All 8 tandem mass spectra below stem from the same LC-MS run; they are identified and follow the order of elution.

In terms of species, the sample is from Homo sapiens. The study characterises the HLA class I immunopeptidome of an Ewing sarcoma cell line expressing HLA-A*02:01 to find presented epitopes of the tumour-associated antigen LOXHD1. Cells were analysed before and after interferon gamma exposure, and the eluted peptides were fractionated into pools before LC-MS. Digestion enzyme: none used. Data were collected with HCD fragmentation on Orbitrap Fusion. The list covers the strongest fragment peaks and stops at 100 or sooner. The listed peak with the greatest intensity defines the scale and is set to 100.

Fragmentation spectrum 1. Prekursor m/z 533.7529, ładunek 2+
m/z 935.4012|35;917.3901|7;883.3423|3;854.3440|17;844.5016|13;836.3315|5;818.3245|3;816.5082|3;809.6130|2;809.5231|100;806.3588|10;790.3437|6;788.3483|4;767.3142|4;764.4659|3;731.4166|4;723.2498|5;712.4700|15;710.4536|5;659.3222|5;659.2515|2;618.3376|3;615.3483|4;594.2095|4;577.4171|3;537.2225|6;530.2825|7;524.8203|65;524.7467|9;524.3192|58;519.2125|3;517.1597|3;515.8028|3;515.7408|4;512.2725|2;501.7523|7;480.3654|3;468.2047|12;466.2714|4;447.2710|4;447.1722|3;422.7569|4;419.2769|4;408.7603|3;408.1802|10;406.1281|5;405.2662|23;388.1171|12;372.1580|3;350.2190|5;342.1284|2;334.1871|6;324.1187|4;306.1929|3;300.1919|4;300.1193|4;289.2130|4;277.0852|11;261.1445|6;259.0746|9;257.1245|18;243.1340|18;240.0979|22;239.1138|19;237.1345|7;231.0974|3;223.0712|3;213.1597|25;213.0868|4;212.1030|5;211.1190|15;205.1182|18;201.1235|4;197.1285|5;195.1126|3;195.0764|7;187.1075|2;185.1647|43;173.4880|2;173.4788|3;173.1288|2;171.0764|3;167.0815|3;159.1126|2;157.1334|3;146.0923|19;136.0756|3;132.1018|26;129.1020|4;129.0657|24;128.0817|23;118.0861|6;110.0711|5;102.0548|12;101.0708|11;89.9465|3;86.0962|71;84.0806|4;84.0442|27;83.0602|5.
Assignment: VLSTEEM[+15.9949]EL (secure)
Modified residues: oxidation on M7 | Cleavages seen: 6 of 8
Explained peaks: y1 +L = 132.10, y2 +E = 261.14, y3 +M[+15.9949] = 408.18, y4 +E = 537.22, y6 +TE = 767.31, y7 +S = 854.34, b2 +VL = 213.16, b3 +S = 300.19, b5 +TE = 530.28, b6 +E = 659.32, b7 +M[+15.9949] = 806.36, b8 +E = 935.40, y2-H2O = 243.13, y4-H2O = 519.21, y7-CH4SO = 790.34, y7-H2O = 836.33, b5-H2O = 512.27, b7-H2O = 788.35, b8-H2O = 917.39, a2 = 185.16, prec-CH4SO²⁺ = 501.75, prec-H2O²⁺ = 524.75, int. EEM[+15.9949]-H2O = 388.12, int. EEM[+15.9949] = 406.13, int. STEE = 447.17, Imm-E-H2O = 84.04, Imm-L/I = 86.10, Imm-E = 102.05

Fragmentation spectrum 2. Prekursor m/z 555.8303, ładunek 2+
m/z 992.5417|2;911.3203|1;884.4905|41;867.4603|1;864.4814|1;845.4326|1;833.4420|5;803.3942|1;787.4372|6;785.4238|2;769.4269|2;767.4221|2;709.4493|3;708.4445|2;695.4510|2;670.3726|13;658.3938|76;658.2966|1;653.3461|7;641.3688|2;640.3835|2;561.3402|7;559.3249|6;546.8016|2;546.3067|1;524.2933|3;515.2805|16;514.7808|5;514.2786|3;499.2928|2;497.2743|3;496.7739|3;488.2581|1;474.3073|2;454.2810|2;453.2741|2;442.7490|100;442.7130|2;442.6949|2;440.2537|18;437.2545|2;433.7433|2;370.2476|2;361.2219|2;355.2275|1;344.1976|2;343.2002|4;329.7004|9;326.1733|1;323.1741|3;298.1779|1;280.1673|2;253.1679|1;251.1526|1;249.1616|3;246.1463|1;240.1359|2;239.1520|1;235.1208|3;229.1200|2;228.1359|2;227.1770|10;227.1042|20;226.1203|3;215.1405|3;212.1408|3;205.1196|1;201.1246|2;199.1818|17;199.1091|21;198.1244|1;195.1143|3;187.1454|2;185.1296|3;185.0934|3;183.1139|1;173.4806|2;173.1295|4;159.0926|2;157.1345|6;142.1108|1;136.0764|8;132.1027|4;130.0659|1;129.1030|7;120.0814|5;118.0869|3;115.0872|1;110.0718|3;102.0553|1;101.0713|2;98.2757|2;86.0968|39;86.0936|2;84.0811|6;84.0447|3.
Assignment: LLPEPSIRSV (secure)
Modified residues: none | Cleavages seen: 9 of 9
Explained peaks: y1 +V = 118.09, y2 +S = 205.12, y3 +R = 361.22, y4 +I = 474.31, y5 +S = 561.34, y6 +P = 658.39, y6²⁺ = 329.70, y7 +E = 787.44, y8 +P = 884.49, y8²⁺ = 442.75, y9²⁺ +L = 499.29, b2 +LL = 227.18, b4 +PE = 453.27, y3-NH3 = 344.20, y6-H2O = 640.38, y6-NH3 = 641.37, y7-H2O = 769.43, y8-NH3 = 867.46, y8-H2O²⁺ = 433.74, a2 = 199.18, int. SI-CO = 173.13, int. SI-H2O = 183.11, int. PS = 185.09, int. PE-CO = 199.11, int. SI = 201.12, int. PE = 227.10, int. PSI-H2O = 280.17, int. PSI = 298.18, int. PSIR = 454.28, Imm-E-H2O = 84.04, Imm-L/I = 86.10, Imm-E = 102.06

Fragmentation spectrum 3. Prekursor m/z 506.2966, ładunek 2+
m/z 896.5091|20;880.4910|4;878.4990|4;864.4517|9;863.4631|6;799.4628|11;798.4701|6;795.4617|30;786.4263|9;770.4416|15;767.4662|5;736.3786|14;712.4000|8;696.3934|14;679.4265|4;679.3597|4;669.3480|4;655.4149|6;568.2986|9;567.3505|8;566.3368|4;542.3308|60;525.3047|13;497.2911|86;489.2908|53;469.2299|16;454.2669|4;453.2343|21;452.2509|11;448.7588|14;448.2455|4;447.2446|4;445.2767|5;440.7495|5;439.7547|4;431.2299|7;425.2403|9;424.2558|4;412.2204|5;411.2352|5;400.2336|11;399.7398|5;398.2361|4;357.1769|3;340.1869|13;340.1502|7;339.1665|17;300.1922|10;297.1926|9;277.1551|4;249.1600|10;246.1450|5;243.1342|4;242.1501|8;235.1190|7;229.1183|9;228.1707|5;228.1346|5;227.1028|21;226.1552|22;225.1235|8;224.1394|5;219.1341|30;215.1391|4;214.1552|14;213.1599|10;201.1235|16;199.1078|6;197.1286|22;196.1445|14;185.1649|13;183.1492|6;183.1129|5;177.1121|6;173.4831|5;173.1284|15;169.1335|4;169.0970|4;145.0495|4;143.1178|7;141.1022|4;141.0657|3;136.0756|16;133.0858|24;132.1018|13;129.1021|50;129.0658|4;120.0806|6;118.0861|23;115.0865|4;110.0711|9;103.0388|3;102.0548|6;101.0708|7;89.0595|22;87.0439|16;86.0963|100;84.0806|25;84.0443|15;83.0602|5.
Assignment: QLDLPKANL (secure)
Modified residues: none | Cleavages seen: 6 of 8
Explained peaks: y1 +L = 132.10, y2 +N = 246.15, y4 +KA = 445.28, y5 +P = 542.33, y6 +L = 655.41, y7 +D = 770.44, b2 +QL = 242.15, b3 +D = 357.18, b8 = 880.49, b8²⁺ = 440.75, y2-H2O = 228.13, y2-NH3 = 229.12, y5-NH3 = 525.30, b2-H2O = 224.14, b2-NH3 = 225.12, b3-H2O = 339.17, b3-NH3 = 340.15, b4-H2O = 452.25, b4-NH3 = 453.23, b8-NH3 = 863.46, a1 = 101.07, a2 = 214.16, prec-H2O²⁺ = 497.29, int. PKA = 297.19, int. PKAN = 411.24, int. DLPK = 454.27, Imm-Q-NH3 = 84.04, Imm-K-NH3 = 84.08, Imm-L/I = 86.10

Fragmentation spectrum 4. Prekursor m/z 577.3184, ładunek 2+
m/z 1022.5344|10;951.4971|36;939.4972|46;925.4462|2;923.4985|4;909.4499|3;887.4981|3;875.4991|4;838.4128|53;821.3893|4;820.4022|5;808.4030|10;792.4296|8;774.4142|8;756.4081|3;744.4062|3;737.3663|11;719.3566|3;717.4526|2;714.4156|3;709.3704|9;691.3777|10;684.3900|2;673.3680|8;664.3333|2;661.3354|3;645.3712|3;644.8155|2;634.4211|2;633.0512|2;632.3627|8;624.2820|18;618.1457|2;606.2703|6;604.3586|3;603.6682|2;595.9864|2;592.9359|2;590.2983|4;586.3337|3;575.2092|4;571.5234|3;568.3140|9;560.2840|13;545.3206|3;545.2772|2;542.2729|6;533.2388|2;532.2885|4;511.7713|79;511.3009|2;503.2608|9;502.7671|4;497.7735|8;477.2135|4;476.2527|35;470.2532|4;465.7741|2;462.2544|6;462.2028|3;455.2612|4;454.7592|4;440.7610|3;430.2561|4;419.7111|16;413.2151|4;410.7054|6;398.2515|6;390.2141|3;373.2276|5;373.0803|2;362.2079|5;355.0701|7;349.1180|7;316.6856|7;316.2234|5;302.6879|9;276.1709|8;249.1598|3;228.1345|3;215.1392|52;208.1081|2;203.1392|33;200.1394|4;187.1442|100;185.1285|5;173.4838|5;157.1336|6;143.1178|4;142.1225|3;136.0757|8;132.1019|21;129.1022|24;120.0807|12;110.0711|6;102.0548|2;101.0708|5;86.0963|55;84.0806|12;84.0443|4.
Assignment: TLFKNSM[+15.9949]IAL (secure)
Modified residues: oxidation on M7 | Cleavages seen: 7 of 9
Explained peaks: y1 +L = 132.10, y2 +A = 203.14, y3 +I = 316.22, y6 +NSM[+15.9949] = 664.33, y7 +K = 792.43, y8 +F = 939.50, y8²⁺ = 470.25, b2 +TL = 215.14, b3 +F = 362.21, b6 +KNS = 691.38, b7 +M[+15.9949] = 838.41, b7²⁺ = 419.71, b8 +I = 951.50, b8²⁺ = 476.25, b9 +A = 1022.53, b9²⁺ = 511.77, y2-H2O = 185.13, y7-H2O = 774.41, y8-CH4SO = 875.50, b5-H2O = 586.33, b6-H2O = 673.37, b7-H2O = 820.40, b7-NH3 = 821.39, b7-H2O²⁺ = 410.71, b8-CH4SO = 887.50, b9-H2O²⁺ = 502.77, b9-NH3²⁺ = 503.26, a2 = 187.14, a8 = 923.50, prec-CH4SO²⁺ = 545.32, prec-H2O²⁺ = 568.31, int. FK = 276.17, int. NSM[+15.9949] = 349.12, int. FKN = 390.21, int. NSM[+15.9949]I = 462.20, int. KNSM[+15.9949] = 477.21, Imm-K-NH3 = 84.08, Imm-L/I = 86.10, Imm-F = 120.08

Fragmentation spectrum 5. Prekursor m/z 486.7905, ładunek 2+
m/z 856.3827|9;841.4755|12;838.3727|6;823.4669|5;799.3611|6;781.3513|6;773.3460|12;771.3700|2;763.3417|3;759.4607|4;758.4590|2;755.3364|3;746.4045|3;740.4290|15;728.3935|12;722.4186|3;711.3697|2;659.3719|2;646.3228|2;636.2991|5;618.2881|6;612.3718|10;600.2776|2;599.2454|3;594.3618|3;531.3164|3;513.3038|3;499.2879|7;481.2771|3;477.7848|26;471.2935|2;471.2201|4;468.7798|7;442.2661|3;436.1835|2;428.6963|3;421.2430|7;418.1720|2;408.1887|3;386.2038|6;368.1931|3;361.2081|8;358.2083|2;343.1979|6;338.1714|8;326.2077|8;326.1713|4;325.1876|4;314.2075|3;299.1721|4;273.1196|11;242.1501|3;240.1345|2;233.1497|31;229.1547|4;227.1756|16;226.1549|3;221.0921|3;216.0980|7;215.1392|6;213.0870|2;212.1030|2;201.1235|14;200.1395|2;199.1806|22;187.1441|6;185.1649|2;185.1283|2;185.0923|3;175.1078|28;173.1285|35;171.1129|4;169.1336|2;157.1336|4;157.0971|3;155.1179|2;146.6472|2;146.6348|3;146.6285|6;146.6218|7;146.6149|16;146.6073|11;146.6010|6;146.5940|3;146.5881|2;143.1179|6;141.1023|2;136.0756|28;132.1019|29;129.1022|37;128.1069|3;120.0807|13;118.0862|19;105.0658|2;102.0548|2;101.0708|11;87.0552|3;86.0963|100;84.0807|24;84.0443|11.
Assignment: ILSQGLQTL (secure)
Modified residues: none | Cleavages seen: 7 of 8
Explained peaks: y1 +L = 132.10, y2 +T = 233.15, y3 +Q = 361.21, y5 +GL = 531.32, y6 +Q = 659.37, y7 +S = 746.40, b2 +IL = 227.18, b3 +S = 314.21, b4 +Q = 442.27, b5 +G = 499.29, b6 +L = 612.37, b7 +Q = 740.43, b8 +T = 841.48, y2-H2O = 215.14, y3-H2O = 343.20, y5-H2O = 513.30, y7-H2O = 728.39, b5-H2O = 481.28, b6-H2O = 594.36, b7-H2O = 722.42, b8-H2O = 823.47, a2 = 199.18, a5 = 471.29, prec-H2O²⁺ = 477.78, int. SQG = 273.12, int. QGL = 299.17, int. LSQG = 386.20, Imm-Q-NH3 = 84.04, Imm-L/I = 86.10, Imm-Q = 101.07
Another precursor seems to contribute: SISSGGFYGV (2+, m/z 487.24): y1 = 118.09, y2 = 175.11, b2 = 201.12, y3 = 338.17, b7 = 636.30, y8 = 773.35, b8 = 799.36, b9 = 856.38

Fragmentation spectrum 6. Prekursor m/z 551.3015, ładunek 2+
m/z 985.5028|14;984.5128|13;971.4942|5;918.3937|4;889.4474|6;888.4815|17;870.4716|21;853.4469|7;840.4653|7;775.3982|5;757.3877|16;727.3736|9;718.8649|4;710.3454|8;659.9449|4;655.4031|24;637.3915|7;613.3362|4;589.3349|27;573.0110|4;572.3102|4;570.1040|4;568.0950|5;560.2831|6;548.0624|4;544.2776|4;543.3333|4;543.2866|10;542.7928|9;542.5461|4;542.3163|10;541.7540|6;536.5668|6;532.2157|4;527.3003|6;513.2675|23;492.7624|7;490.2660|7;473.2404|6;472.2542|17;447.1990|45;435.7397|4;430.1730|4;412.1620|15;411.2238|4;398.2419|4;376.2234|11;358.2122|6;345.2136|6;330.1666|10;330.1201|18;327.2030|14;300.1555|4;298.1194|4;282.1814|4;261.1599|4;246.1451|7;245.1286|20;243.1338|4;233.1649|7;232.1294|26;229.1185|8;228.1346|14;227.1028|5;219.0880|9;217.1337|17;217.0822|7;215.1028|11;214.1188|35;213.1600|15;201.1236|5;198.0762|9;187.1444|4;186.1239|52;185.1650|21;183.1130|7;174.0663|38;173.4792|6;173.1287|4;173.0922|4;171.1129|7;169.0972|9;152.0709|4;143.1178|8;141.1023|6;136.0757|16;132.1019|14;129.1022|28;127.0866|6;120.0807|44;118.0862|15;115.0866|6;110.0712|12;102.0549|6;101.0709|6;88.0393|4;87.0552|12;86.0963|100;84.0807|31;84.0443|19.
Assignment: NVIGEPFLNV (secure)
Modified residues: none | Cleavages seen: 6 of 9
Explained peaks: y1 +V = 118.09, y2 +N = 232.13, y3 +L = 345.21, y5 +PF = 589.33, y7 +GE = 775.40, y8 +I = 888.48, b2 +NV = 214.12, b3 +I = 327.20, b5 +GE = 513.27, b7 +PF = 757.39, b8 +L = 870.47, b9 +N = 984.51, y2-NH3 = 215.10, y5-NH3 = 572.31, b8-NH3 = 853.45, a1 = 87.06, a2 = 186.12, prec-NH3²⁺ = 542.79, int. IGE = 300.16, int. PFL = 358.21, int. PFLN = 472.25, Imm-E-H2O = 84.04, Imm-L/I = 86.10, Imm-E = 102.05, Imm-F = 120.08

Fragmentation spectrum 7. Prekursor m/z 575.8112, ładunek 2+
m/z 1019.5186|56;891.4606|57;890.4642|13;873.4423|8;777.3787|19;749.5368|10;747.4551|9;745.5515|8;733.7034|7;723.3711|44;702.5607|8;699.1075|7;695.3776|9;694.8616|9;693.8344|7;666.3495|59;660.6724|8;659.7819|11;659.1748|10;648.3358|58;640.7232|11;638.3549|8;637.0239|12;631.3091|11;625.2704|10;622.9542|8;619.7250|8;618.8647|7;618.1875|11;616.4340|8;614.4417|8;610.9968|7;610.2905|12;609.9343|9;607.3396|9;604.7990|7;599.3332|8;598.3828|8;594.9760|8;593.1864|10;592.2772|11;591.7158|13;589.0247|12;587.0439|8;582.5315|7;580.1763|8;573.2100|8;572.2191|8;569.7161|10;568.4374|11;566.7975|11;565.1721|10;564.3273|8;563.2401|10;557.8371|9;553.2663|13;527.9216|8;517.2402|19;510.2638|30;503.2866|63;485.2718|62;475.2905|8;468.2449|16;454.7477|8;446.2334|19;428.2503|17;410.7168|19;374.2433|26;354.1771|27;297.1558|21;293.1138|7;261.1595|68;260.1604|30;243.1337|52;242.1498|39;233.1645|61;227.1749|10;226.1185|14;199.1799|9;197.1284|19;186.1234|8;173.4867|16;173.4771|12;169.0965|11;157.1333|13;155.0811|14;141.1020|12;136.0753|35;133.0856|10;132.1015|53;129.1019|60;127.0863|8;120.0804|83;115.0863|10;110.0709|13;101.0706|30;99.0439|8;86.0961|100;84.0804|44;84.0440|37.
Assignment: FLIEYGPAQL (secure)
Modified residues: none | Cleavages seen: 7 of 9
Explained peaks: y1 +L = 132.10, y2 +Q = 260.16, y4 +PA = 428.25, y5 +G = 485.27, y6 +Y = 648.34, y7 +E = 777.38, y8 +I = 890.46, b2 +FL = 261.16, b3 +I = 374.24, b4 +E = 503.29, b5 +Y = 666.35, b6 +G = 723.37, b8 +PA = 891.46, b9 +Q = 1019.52, y2-H2O = 242.15, y2-NH3 = 243.13, y5-NH3 = 468.24, y6-NH3 = 631.31, b8-H2O = 873.44, a2 = 233.16, a4 = 475.29, a5 = 638.35, a6 = 695.38, int. GP-CO = 127.09, int. PA-CO = 141.10, int. GP = 155.08, int. PA = 169.10, int. LI-CO = 199.18, int. GPA = 226.12, int. LI = 227.17, int. EY = 293.11, int. PAQ = 297.16, int. GPAQ = 354.18, Imm-E-H2O = 84.04, Imm-L/I = 86.10, Imm-Q = 101.07, Imm-F = 120.08, Imm-Y = 136.08

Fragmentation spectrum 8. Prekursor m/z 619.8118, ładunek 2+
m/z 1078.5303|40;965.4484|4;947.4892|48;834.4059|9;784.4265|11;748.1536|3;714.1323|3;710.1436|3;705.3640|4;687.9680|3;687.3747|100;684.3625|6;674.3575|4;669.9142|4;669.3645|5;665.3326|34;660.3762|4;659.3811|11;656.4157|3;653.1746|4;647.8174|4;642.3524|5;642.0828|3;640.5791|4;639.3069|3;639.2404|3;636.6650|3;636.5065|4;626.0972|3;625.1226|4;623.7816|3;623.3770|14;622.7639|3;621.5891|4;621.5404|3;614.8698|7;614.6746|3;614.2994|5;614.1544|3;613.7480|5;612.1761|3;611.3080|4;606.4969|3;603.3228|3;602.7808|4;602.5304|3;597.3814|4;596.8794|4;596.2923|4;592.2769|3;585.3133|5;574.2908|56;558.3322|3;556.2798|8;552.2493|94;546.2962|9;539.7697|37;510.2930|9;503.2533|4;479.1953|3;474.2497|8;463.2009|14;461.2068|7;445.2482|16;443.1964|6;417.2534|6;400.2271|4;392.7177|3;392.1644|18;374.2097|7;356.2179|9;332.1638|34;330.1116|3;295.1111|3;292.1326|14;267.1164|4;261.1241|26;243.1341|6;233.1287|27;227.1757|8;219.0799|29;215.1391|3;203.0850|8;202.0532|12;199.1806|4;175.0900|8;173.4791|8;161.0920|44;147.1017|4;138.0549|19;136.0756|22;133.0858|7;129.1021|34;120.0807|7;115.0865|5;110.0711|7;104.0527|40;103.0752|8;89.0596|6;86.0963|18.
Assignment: AM[+15.9949]LLEIPYMAA (secure)
Modified residues: oxidation on M2 | Cleavages seen: 8 of 10
Explained peaks: y2 +AA = 161.09, y3 +M = 292.13, y5 +PY = 552.25, y6 +I = 665.33, b2 +AM[+15.9949] = 219.08, b3 +L = 332.16, b4 +L = 445.25, b5 +E = 574.29, b6 +I = 687.37, b7 +P = 784.43, b8 +Y = 947.49, b9 +M = 1078.53, b5-CH4SO = 510.29, b5-H2O = 556.28, b6-CH4SO = 623.38, b6-H2O = 669.36, a4 = 417.25, a5 = 546.30, a6 = 659.38, int. MA-CO = 175.09, int. LL-CO = 199.18, int. MA = 203.09, int. LE-CO = 215.14, int. LL = 227.18, int. PY-CO = 233.13, int. LE = 243.13, int. PY = 261.12, int. YM-CO = 267.12, int. YM = 295.11, int. LLE = 356.22, int. M[+15.9949]LL = 374.21, int. PYM = 392.16, int. PYMA = 463.20, int. M[+15.9949]LLE = 503.25, Imm-L/I = 86.10, Imm-M = 104.05, Imm-Y = 136.08